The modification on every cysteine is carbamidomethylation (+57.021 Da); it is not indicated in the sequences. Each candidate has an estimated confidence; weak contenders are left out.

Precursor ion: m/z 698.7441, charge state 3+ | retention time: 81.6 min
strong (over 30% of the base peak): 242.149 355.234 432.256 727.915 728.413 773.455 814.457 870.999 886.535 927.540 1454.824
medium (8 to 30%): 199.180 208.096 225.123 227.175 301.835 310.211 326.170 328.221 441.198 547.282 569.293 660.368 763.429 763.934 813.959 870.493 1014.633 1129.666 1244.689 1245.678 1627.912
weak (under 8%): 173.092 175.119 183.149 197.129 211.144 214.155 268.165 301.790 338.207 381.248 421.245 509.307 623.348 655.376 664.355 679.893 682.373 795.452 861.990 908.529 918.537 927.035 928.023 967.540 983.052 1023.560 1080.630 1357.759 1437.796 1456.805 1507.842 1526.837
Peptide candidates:
* LQLITAPLDDKLILDGVTR | 99%
Modified residues: none; Mass error: +0.4 ppm; Matched intensity: 65%; Source protein: Branched-chain-amino-acid aminotransferase (SMACR_05595, A0A8S8ZEV9); Protein's organism: Sordaria macrospora; Precursor neutral mass: 2093.210 Da
Annotation: 175.119 y1, 432.256 y4, 547.282 y5, 660.368 y6, 773.455 y7, 886.535 y8, 1014.633 y9, 1129.666 y10, 1244.689 y11, 1357.759 y12, 1454.824 y13, 727.915 y13++, 763.429 y14++, 813.959 y15++, 870.493 y16++, 927.035 y17++, 242.149 b2, 355.234 b3, 1437.796 y13-NH3, 1507.842 y14-H2O, 861.990 y16-NH3++, 918.537 y17-NH3++, 225.123 b2-NH3, 338.207 b3-NH3, 214.155 a2, 173.092 int TA, 183.149 int PL-CO, 199.180 int LI-CO, 211.144 int PL, 227.175 int LI, 310.211 int LIT-H2O, 326.170 int PLD, 328.221 int LIT, 441.198 int PLDD, 569.293 int PLDDK, 682.373 int PLDDKL

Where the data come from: The sample originates from Sordaria macrospora. The sample: strain: R19027 (wild type); genotype: wild type; genome: PRJNA391581; material: mycelium; time: 7 days; medium: BMM liquid medium; method: trypsin digestion, pH 8. Digestion was done with trypsin.